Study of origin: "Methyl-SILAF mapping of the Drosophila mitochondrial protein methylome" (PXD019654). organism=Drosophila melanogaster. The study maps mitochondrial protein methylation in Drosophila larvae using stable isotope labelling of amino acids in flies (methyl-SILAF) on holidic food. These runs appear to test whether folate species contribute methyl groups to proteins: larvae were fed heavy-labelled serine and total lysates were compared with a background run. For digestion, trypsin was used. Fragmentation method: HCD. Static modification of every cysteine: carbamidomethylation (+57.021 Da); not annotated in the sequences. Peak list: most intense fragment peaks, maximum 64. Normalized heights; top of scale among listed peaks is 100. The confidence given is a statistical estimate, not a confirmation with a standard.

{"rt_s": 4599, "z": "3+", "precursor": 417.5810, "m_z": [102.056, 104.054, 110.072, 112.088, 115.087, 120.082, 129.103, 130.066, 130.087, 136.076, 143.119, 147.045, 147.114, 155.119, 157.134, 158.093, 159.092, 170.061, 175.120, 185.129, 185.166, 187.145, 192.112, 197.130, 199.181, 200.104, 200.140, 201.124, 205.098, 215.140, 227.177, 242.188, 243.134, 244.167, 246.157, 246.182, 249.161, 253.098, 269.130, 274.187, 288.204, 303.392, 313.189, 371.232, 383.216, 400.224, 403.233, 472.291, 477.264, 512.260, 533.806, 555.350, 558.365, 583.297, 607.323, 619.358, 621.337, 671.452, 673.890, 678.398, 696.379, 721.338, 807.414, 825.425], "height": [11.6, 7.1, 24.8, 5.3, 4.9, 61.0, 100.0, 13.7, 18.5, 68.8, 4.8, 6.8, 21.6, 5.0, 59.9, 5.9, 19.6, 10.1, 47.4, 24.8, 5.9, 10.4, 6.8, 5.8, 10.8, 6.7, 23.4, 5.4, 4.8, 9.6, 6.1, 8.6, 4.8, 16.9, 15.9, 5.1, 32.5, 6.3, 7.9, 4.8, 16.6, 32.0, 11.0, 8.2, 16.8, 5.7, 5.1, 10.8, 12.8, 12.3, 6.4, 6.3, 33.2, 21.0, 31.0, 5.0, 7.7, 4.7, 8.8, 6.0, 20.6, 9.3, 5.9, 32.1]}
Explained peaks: 175.120 = y1 +R; 246.157 = y2 +A; 383.216 = y3 +H; 192.112 = y3^2; 512.260 = y4 +E; 583.297 = y5 +A; 696.379 = y6 +I; 825.425 = y7 +E; 477.264 = y8^2 +K; 533.806 = y9^2 +L; 185.129 = b2 +AI; 555.350 = b5 +LKE; 158.093 = y1-NH3; 807.414 = y7-H2O; 157.134 = a2; 371.232 = internal LKE; 102.056 = Imm-E; 110.072 = Imm-H; 112.088 = Imm-R-NH3
Match: AILKEIAEHAR
How sure: near certain, 99%
Also possible: none
Molecular formula: C55H95N17O16
Monoisotopic mass: 1249.7143 Da
Share of listed intensity explained: 33%
Cleavages seen: 9 of 10
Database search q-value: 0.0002
Measured neutral mass: 1249.721 Da